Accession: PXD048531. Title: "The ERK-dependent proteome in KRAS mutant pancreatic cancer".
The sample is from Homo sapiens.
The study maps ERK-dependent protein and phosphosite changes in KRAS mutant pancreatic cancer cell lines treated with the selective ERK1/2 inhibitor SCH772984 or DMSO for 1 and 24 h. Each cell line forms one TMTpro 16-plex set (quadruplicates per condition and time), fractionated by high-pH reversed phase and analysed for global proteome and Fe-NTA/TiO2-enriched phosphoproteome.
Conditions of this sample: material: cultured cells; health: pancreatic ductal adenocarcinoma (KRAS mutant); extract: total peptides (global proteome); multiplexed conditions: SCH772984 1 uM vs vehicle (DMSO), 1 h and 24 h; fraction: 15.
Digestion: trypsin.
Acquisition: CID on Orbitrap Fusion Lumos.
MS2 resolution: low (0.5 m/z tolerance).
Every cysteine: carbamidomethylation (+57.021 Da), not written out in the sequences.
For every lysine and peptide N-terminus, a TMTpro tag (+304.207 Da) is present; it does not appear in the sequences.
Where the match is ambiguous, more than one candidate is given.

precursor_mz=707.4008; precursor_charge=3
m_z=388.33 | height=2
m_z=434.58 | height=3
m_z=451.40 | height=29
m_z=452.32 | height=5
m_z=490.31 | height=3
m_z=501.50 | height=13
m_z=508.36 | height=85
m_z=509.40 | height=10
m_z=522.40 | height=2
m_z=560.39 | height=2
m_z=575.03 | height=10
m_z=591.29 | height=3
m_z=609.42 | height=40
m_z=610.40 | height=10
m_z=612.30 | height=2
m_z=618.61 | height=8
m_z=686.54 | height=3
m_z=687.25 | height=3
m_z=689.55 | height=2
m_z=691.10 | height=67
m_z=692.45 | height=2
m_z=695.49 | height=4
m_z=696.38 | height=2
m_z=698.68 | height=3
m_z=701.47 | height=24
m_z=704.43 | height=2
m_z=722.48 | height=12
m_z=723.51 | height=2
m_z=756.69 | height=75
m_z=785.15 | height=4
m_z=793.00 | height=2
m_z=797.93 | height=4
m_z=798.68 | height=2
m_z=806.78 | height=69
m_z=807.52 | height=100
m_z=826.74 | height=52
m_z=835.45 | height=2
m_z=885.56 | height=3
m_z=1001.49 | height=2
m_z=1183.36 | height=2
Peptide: NSPVEAVFSYLTGK
Assignment confidence: almost certain, 99%
Other candidates: none
Modified residues: only the fixed ones
Chemical formula: C85[13C]14H156N18[15N]4O28
Theoretical neutral mass: 2119.1811 Da
Share of listed intensity explained: 75%
Bonds covered: 7 of 13
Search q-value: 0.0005
Protein's organism: Homo sapiens
Precursor neutral mass: 2119.181 Da
Order taken from the database: N1-V7
Peak assignments: y1 451.40; y1 iso1 452.32; y2-H2O 490.31; b7(2+) 501.50; y2 508.36; y2 iso1 509.40; b8(2+) 575.03; y3 609.42; y3 iso1 610.40; b9(2+) 618.61; b10-H2O(2+) 691.10; y4 722.48; y4 iso1 723.51; b11(2+) 756.69; b12-H2O(2+) 797.93; b12(2+) 806.78; b13-H2O(2+) 826.74; b13(2+) 835.45; y5 885.56; b7 1001.49